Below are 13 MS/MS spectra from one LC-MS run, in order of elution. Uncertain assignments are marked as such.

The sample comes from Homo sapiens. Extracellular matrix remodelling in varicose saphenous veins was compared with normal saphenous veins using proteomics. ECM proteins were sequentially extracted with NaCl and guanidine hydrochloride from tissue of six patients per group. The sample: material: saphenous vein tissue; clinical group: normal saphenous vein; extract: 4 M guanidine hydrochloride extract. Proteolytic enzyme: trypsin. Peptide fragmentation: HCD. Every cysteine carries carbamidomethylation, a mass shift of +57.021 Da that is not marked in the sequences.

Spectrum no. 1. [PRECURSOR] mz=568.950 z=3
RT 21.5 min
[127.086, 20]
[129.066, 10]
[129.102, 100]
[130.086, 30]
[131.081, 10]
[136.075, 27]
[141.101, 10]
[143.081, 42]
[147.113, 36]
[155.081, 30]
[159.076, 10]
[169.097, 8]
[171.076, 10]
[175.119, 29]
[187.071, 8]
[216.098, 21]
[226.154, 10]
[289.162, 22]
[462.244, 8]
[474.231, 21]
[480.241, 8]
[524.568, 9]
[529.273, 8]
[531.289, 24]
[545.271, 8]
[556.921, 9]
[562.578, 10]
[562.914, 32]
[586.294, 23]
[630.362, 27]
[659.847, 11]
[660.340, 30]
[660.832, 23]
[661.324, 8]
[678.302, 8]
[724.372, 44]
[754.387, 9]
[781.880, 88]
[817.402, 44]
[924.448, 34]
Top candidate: AADESERGMKVIENR
Reliability: 0.99
Peak identities: y13++ 781.880, y14++ 817.402, y12++ 724.372, b2 143.081, y1 175.119, y5 630.362, y4 531.289, y2 289.162, y11++ 659.847, y14+++ 545.271

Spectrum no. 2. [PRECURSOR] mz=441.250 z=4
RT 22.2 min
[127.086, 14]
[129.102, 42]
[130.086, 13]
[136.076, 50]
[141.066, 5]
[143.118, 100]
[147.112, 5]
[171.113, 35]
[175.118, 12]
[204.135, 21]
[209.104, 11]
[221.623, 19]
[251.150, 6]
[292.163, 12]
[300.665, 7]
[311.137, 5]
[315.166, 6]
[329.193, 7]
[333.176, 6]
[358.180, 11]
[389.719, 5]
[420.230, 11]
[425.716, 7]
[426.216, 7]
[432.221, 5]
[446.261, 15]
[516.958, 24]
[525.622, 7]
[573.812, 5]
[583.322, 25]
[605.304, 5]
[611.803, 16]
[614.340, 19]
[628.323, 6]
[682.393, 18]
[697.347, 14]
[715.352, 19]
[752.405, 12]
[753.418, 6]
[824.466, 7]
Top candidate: [Carbamyl]-AVANSRPAKAAVHLEGK
Reliability: 0.99
Peak identities: y1-H2O 129.102, y5 583.322, y15+++ 516.958, y2 204.135, y6 682.393, y4 446.261, y1-NH3 130.086, y5++ 292.163, y8 824.466, y7 753.418, y3 333.176, y3-H2O 315.166, y1 147.112

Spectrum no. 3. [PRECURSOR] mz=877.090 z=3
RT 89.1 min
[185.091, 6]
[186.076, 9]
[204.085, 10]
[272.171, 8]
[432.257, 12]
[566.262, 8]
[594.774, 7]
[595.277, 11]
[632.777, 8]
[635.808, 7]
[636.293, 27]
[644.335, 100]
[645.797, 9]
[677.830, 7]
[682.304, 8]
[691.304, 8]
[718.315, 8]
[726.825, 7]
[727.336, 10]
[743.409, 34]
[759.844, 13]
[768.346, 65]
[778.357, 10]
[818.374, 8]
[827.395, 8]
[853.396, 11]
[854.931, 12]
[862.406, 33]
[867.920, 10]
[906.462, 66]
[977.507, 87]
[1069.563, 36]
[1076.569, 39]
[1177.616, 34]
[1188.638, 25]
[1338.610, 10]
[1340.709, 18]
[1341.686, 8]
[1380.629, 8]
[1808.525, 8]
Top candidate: [Acetyl]-KTHIQDNHDGTYTVAYVPDVTGR
Reliability: 0.90
Peak identities: y6 644.335, y9 977.507, y8 906.462, b13-H2O++ 768.346, y10 1076.569, y11 1177.616, y7 743.409, b15++ 862.406, b11-H2O++ 636.293, y4 432.257, b15-H2O++ 853.396, b10++ iso1 595.277, b9++ 566.262, b12-NH3++ 718.315, b14-NH3++ 818.374, b10++ 594.774, b12++ 726.825

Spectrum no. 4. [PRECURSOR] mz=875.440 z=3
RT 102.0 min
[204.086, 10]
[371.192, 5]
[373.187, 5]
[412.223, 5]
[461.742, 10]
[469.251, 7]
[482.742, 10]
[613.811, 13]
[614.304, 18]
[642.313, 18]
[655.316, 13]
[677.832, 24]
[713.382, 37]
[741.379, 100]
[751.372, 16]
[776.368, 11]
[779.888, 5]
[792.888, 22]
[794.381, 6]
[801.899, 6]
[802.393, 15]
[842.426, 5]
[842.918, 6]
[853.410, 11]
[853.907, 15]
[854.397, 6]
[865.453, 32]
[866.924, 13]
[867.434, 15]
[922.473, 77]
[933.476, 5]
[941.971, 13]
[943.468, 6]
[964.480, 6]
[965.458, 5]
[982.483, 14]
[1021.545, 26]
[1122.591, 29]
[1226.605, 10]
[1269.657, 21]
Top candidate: YRGQHVPGSPFQFTVGPLGEGGAHK picked at isotope +1
Reliability: 0.90
Peak identities: b6 741.379, y10 922.473, a6 713.382, y9 865.453, y12 1122.591, y11 1021.545, b12++ 677.832, b14-H2O++ 792.888, y13 1269.657, b5 642.313, b13++ 751.372, b9 982.483, y19++ 941.971, b11++ 613.811, y7 655.316, b9-H2O++ 482.742, b11 1226.605, y10++ 461.742, y5 469.251, b14++ 801.899, b15-NH3++ 842.918, b9-H2O 964.480, b9-NH3 965.458, b6++ 371.192, y4 412.223, y19-NH3++ 933.476, int(PFQ) 373.187, b15-H2O++ 842.426

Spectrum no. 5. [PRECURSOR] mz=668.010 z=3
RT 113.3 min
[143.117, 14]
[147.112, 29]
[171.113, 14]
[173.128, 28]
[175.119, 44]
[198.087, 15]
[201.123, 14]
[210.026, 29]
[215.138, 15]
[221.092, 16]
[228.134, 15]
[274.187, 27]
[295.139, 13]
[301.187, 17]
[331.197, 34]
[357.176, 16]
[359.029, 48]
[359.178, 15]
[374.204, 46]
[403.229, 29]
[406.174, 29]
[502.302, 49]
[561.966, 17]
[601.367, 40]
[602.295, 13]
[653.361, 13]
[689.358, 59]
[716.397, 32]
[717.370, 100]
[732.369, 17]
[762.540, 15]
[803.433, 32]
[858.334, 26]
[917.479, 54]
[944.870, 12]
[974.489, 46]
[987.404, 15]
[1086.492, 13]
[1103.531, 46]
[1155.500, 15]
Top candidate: GTGLTAVAVQEGNSDVVEVR picked at isotope +1
Reliability: 0.55
Next best: GTGLTAVAVQ[Deamidated]EGNSDVVEVR - 0.35
Peak identities, taking the likeliest candidate: y4 502.302, y9 974.489, y10 1103.531, y1 175.119, y5 601.367, y6 716.397, y7 803.433, y3 403.229, y2 274.187, y5++ 301.187, int(VQE) 357.176, b3-H2O 198.087, int(LT) 215.138, int(VQ) 228.134, int(GL-CO) 143.117, int(GL) 171.113, y10-NH3 1086.492, b8-H2O 653.361

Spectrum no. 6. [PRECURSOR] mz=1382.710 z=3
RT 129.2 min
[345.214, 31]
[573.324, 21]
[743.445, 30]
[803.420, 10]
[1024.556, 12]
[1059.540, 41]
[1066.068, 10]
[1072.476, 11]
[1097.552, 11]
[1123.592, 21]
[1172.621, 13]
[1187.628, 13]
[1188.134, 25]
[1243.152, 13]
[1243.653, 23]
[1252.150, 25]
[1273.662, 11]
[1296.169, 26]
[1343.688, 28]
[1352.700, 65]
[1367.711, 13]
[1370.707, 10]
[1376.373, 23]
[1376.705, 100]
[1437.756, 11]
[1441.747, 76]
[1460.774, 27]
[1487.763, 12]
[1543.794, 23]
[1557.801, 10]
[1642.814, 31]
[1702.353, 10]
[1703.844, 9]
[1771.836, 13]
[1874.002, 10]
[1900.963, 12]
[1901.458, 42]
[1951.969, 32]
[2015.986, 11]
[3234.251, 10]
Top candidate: TTLTGLRPGTEYGIGVSAVKEDKESN[Deamidated]PATINAATELDTPK
Reliability: 0.85
Next best: TTLTGLRPGTEYGIGVSAVKEDKESNPATINAATELDTPK picked at isotope +1 - 0.05
Peak identities, taking the likeliest candidate: parent-H2O+++ 1376.705, y14 1441.747, b37++ 1901.458, y10 1059.540, b38++ 1951.969, y3 345.214, b7 743.445, y26++ 1343.688, b14 1460.774, b24++ 1252.150, b23++ iso1 1188.134, b24-NH3++ 1243.653, b22++ 1123.592, y5 573.324, b23++ 1187.628, b24-H2O++ 1243.152, y11 1172.621, y18 1900.963, b29++ 1487.763, y12 1273.662, y19 2015.986, y33++ 1702.353, y7 803.420, b21++ 1066.068, b19 1874.002

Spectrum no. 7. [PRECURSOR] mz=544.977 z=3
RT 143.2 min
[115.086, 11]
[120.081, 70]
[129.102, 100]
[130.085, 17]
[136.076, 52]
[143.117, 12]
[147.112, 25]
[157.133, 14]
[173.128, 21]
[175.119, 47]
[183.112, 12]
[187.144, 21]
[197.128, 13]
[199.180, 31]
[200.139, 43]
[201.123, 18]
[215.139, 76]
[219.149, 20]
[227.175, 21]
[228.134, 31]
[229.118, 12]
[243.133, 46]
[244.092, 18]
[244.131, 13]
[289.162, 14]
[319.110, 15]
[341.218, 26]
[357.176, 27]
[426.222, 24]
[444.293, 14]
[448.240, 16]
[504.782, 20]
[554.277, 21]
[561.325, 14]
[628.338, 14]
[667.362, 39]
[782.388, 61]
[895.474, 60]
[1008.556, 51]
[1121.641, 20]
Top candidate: [Acetyl]-LENLLLLDLQHNR
Reliability: 0.90
Peak identities: y6 782.388, y7 895.474, y8 1008.556, y1 175.119, y5 667.362, int(ENL) 357.176, int(NLL) 341.218, y3 426.222, y4 554.277, y8++ 504.782, y9 1121.641, y7++ 448.240, y2 289.162, y9++ 561.325

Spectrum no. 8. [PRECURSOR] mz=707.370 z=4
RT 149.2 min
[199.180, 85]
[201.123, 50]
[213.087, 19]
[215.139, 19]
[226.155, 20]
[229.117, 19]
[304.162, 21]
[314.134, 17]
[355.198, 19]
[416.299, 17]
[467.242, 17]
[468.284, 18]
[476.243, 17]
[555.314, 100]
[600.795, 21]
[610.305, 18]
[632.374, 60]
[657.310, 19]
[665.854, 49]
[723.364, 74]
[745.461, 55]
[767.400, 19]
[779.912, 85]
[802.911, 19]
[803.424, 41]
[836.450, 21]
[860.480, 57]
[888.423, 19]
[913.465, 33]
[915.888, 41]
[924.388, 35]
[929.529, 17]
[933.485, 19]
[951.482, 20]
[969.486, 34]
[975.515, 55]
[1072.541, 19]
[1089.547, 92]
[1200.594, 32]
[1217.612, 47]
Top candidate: SVPKEISPDTTLLDLQNN[Deamidated]DISELRK
Reliability: 0.85
Peak identities: int(PKEIS) 555.314, y9 1089.547, y13++ 779.912, y12++ 723.364, y5 632.374, y7 860.480, y6 745.461, y8 975.515, int(IS) 201.123, y11++ 665.854, y10 1217.612, y10-NH3 1200.594, y14++ 836.450, y10-NH3++ 600.795, int(PK) 226.155, int(LD) 229.117, int(PKE) 355.198, int(PD) 213.087, y9-NH3 1072.541, int(TL) 215.139, int(PKEI) 468.284, y3 416.299, int(PDT) 314.134

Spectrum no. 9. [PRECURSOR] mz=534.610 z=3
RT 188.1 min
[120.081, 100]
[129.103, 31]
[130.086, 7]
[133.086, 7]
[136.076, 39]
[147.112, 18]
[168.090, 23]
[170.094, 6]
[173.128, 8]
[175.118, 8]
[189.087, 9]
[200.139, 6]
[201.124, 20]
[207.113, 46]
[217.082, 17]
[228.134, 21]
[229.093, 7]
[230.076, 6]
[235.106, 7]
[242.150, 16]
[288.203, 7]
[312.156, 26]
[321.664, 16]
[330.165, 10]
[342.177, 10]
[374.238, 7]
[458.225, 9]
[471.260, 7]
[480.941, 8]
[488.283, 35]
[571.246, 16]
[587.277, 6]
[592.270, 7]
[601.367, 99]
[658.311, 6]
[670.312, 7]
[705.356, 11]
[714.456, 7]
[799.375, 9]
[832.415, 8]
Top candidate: DTLQEANDILNNLK picked at isotope +1
Reliability: 0.85
Peak identities: y5 601.367, y4 488.283, y1-H2O 129.103, b3-H2O 312.156, y1 147.112, b2 217.082, int(LNN) 342.177, b3 330.165, b4 458.225, a2 189.087, y1-NH3 130.086, y3 374.238, y6 714.456, y4-NH3 471.260, b5 587.277, b6 658.311

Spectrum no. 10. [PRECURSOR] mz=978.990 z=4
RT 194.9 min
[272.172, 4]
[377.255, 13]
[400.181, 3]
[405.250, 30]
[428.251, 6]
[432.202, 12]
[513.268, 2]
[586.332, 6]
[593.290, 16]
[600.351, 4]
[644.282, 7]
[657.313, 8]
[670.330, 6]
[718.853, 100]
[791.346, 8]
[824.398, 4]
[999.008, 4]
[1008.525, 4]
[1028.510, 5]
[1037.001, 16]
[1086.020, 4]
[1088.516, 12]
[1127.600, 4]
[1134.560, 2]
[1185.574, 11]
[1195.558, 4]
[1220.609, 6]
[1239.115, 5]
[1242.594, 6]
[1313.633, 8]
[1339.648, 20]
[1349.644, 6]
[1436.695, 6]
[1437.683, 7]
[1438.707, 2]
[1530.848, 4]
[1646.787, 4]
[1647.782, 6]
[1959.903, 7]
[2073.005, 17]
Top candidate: PRPTPSFPQPDEPAEPTDLPPPLPPGPPSIFPDCPR
Reliability: 0.90
Peak identities: y13++ 718.853, int(LPPP) 405.250, y12 1339.648, b19 2073.005, y10++ 593.290, b19++ 1037.001, y3 432.202, y9 1088.516, y10 1185.574, y6 791.346, b18 1959.903, y5 644.282, b12 1349.644, y11 1242.594, b11 1220.609, y13 1436.695, y12++ 670.330, b15 iso1 1647.782, b23++ 1239.115, b15 1646.787, b9 1008.525, y2 272.172

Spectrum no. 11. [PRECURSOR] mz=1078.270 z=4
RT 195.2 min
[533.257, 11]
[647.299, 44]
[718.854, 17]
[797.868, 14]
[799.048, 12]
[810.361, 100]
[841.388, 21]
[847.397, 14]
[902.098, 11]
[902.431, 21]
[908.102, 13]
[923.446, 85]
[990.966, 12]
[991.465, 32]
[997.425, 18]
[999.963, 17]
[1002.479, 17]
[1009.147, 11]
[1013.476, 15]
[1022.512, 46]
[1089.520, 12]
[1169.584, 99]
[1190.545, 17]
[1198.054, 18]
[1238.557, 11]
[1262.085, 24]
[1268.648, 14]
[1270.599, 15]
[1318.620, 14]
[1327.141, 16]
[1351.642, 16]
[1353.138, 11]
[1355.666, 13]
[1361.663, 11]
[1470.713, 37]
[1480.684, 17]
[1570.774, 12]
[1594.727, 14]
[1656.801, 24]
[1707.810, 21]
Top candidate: QTITFQECVHDDSRPALPSTQQLSVDSVFVLYNQEEK picked at isotope +1
Reliability: 0.85
Peak identities: y6 810.361, y9 1169.584, y7 923.446, y8 1022.512, y5 647.299, y12 1470.713, b17-NH3++ 991.465, b22-NH3++ 1262.085, y14 1656.801, b21-NH3++ 1198.054, b17++ 999.963, b23++ 1327.141, b22++ 1270.599, b22+++ 847.397, y10 1268.648, b23-NH3++ 1318.620, y11 1355.666, b17-H2O++ 990.966, b28++ 1570.774, y4 533.257, b24-H2O++ 1361.663

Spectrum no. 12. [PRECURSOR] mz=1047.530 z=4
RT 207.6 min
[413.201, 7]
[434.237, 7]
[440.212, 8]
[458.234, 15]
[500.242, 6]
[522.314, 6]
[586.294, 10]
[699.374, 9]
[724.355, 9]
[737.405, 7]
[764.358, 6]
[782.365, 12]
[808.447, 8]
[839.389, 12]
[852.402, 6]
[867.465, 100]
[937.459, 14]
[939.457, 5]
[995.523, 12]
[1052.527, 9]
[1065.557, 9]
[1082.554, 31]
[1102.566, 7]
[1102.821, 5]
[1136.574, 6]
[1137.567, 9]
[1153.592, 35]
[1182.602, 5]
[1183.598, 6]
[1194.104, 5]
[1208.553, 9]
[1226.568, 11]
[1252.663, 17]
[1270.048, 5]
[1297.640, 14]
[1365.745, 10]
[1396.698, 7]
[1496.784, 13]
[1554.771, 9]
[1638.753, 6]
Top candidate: YTLSYTAGPQGSPLSDPDVQITGNNIMLVASQPALQGPER picked at isotope +1
Reliability: 0.80
Peak identities: y8 867.465, y11 1153.592, y10 1082.554, y12 1252.663, y4 458.234, y14 1496.784, b7-H2O 782.365, b8-H2O 839.389, y9 995.523, b12 1226.568, y5 586.294, y13 1365.745, b12-H2O 1208.553, y6 699.374, int(PDVQ) 440.212, int(PLSD) 413.201, y8++ 434.237, y11-NH3 1136.574, b16 1638.753

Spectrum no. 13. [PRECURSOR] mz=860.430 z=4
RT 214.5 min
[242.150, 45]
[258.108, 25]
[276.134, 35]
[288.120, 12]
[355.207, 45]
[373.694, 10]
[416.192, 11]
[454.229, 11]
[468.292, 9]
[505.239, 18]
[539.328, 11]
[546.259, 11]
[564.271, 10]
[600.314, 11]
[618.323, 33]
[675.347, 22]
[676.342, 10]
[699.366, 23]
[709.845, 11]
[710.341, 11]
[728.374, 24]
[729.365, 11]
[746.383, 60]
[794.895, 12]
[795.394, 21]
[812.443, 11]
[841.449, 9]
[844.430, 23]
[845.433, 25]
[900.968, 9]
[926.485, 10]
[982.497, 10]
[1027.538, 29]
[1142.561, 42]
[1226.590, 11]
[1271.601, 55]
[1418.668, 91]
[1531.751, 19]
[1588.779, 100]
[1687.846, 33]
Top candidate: FQSAAIGALQEASEAYLVGLFEDTNLCAIHAK picked at isotope +1
Reliability: 0.80
Next best: FQSAAIGALQ[Deamidated]EASEAYLVGLFEDTNLCAIHAK - 0.10
Peak identities, taking the likeliest candidate: y14 1588.779, y12 1418.668, b8 746.383, y11 1271.601, int(LQ) 242.150, y3 355.207, y10 1142.561, b2 276.134, y15 1687.846, b6 618.323, y9 1027.538, int(QE) 258.108, b8-H2O 728.374, y15++ 844.430, y6 699.366, b7 675.347, y14++ iso1 795.394, y13 1531.751, b5 505.239, int(EAS) 288.120, y14++ 794.895, b4-H2O 416.192, b6-H2O 600.314, b8-NH3 729.365, y5 539.328, y12++ iso1 710.341, y12++ 709.845, y7 812.443, y17++ 982.497, y8 926.485, y4 468.292, y16++ 900.968, b9-H2O 841.449